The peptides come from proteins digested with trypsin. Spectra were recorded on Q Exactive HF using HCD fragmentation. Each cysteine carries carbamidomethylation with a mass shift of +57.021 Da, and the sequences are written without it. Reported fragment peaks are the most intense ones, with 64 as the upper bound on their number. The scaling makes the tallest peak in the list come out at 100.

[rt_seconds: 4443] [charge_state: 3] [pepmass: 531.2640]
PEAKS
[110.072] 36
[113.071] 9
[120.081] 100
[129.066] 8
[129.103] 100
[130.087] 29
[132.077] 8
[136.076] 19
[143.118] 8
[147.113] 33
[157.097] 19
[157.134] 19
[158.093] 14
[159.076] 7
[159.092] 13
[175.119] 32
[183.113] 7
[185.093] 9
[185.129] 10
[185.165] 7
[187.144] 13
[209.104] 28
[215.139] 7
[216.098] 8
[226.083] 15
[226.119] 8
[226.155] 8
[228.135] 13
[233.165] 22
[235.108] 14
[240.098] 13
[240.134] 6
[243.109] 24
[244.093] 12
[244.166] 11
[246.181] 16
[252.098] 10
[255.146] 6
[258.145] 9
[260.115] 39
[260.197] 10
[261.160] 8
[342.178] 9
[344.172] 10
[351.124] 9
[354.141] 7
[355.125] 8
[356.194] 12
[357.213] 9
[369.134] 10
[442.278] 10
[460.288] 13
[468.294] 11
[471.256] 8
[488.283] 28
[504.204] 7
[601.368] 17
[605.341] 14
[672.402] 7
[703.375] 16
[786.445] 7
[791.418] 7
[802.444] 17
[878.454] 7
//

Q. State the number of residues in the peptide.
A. 14 amino acid residues.

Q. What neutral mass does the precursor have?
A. With 1.00728 as the proton mass, (m/z − 1.00728) × 3 = 1590.770 Da.

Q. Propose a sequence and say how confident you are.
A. ASQQDFENALNQVK, probability 0.99

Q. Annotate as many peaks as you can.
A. 147.113 is y1, 246.181 is y2, 488.283 is y4, 601.368 is y5, 672.402 is y6, 786.445 is y7, 159.076 is b2, 129.103 is y1-18, 130.087 is y1-17, 357.213 is y3-17, 471.256 is y4-17, 342.178 is internal NQV, 356.194 is internal LNQ, 120.081 is imm(F)

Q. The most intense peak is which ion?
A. At m/z 120.081 the ion is imm(F), which denotes the immonium ion of phenylalanine.

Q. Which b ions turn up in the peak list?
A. b2.

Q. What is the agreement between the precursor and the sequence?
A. The expected m/z is 531.2619, making the error +4.0 ppm.